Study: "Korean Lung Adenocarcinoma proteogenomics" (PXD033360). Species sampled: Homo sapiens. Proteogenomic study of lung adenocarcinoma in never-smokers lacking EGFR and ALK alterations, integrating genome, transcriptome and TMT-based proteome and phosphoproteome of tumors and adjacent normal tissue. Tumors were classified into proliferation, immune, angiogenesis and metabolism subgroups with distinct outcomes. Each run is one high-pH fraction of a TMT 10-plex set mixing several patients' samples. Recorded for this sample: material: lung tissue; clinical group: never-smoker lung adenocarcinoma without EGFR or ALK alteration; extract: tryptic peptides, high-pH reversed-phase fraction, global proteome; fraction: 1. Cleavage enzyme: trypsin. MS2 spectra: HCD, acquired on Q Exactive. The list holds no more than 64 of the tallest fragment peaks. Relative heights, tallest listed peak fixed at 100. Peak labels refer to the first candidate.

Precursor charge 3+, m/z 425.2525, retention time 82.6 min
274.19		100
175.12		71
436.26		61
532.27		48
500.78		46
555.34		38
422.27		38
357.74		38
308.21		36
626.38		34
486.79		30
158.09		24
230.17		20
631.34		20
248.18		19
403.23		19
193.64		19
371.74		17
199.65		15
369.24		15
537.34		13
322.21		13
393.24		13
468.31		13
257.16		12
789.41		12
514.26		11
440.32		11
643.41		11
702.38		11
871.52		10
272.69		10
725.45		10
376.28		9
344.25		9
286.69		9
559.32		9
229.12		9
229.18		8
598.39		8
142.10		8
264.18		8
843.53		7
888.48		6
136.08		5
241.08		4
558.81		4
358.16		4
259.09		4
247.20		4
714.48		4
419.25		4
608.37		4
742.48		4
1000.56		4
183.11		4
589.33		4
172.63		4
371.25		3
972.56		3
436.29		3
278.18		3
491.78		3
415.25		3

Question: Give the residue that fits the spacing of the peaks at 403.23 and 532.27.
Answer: The spacing of 129.04 matches glutamate (E), whose residue mass is 129.04.

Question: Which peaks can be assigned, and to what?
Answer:
  158.09 y(1)-NH3
  175.12 y(1)
  193.64 b(1)(2+)
  229.12 VE internal
  230.17 tag ion
  241.08 EE-H2O internal
  257.16 y(2)-NH3
  259.09 EE internal
  274.19 y(2)
  278.18 b(3)-NH3(2+)
  286.69 b(3)(2+)
  322.21 b(4)(2+)
  358.16 VEE internal
  371.74 b(5)(2+)
  403.23 y(3)
  419.25 parent-H2O(3+)
  436.26 b(6)(2+)
  468.31 b(2)-NH3
  491.78 b(7)-H2O(2+)
  500.78 b(7)(2+)
  514.26 y(4)-H2O
  532.27 y(4)
  555.34 b(3)-NH3
  626.38 b(4)-NH3
  631.34 y(5)
  643.41 b(4)
  702.38 y(6)
  714.48 a(5)
  725.45 b(5)-NH3
  742.48 b(5)
  789.41 y(7)
  843.53 a(6)
  871.52 b(6)
  888.48 y(8)
  972.56 a(7)
  1000.56 b(7)

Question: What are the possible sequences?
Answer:
#1 [TMT6plex]-RVSAVEEVR: 99%

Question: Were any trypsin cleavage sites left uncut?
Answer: The number of missed sites is 1: after R1.